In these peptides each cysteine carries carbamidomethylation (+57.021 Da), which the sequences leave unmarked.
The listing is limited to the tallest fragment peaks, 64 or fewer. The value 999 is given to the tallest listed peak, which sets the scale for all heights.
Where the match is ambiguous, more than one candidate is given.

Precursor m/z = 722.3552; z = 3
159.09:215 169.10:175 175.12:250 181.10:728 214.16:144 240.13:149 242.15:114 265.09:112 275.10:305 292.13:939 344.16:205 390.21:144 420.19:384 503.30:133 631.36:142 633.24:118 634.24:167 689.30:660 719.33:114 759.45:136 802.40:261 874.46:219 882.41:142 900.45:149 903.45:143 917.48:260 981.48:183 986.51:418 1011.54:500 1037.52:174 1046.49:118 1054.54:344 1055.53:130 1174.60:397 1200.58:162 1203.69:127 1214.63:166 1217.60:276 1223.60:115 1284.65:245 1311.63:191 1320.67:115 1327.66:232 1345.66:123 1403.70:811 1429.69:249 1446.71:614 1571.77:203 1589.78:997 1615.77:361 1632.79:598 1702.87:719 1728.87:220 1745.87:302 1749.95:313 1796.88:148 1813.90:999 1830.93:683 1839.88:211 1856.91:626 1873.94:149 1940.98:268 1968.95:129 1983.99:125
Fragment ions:
b2	292.13
y14-NH3	1856.91
y11	1446.71
y12	1632.79
b3	420.19
y12-NH3	1615.77
y8	1054.54
b2-NH3	275.10
y13	1745.87
y9	1217.60
b6-H2O	802.40
y7	917.48
y1	175.12
y11-NH3	1429.69
y10-H2O	1327.66
y13-NH3	1728.87
immonium W	159.09
y8-NH3	1037.52
y9-NH3	1200.58
y7-NH3	900.45
y14	1873.94
y3	390.21
QL-CO internal	214.16
y5	631.36
y4	503.30
y15-H2O	1983.99
y10	1345.66
QL internal	242.15
Leading candidate: YQQLWTQYHDK[Carbamyl]QLNTR
Confidence: 0.65
Other contenders: something else [0.35]
Measured neutral mass: 2164.044 Da

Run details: The sample is from Enterobacter cloacae. The sample: strain: ATCC 23355; material: cell lysate; extract: streptavidin enrichment of click-labelled proteins. Digestion protease: trypsin. Mass spectrometer used: Q Exactive Plus. Where isotope peaks gave a fragment's charge, it was converted to its singly charged m/z.